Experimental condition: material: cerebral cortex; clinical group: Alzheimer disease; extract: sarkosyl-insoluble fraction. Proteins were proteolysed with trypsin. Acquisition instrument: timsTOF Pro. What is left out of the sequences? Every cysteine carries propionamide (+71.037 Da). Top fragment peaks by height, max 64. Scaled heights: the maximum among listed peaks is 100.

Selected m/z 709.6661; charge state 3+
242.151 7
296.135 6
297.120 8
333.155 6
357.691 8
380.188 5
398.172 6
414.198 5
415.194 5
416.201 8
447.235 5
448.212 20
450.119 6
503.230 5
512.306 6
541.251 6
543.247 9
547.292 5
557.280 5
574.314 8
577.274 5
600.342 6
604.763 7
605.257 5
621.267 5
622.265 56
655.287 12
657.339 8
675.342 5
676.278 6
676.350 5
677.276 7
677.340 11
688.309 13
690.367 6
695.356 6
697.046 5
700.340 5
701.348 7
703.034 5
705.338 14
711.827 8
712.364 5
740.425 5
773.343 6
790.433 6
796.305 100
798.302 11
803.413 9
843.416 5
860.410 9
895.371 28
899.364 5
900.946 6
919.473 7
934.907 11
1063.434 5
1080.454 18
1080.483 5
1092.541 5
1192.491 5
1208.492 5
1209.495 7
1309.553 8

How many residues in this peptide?
The peptide has 19 residues.

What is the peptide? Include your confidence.
GALMANFLTQGQVCCN[Deamidated]GTR
Assignment confidence: 0.90

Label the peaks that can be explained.
y(4) 448.212, y(5) 622.265, y(6) 796.305, y(7) 895.371, y(9) 1080.454, y(10) 1208.492, y(10)^2+ 604.763, y(11) 1309.553, y(11)^2+ 655.287, y(12)^2+ 711.827, b(3) 242.151, b(7) 705.338, b(9) 919.473, y(9)-17 1063.434, y(16)-17^2+ 934.907, b(6)-17 541.251, b(7)-17 688.309, a(7) 677.340, internal-ANF 333.155, internal-TQGQ 415.194, y(10) isotope 1209.495

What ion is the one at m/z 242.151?
Identity of m/z 242.151: b(3) - the first 3 residues (GAL), charge 1+.

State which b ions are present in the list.
b3, b7 and b9.

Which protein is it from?
4-trimethylaminobutyraldehyde dehydrogenase (ALDH9A1, P49189), residues 275 to 293.

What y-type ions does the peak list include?
y4, y5, y6, y7, y9, y10, y11 and y12.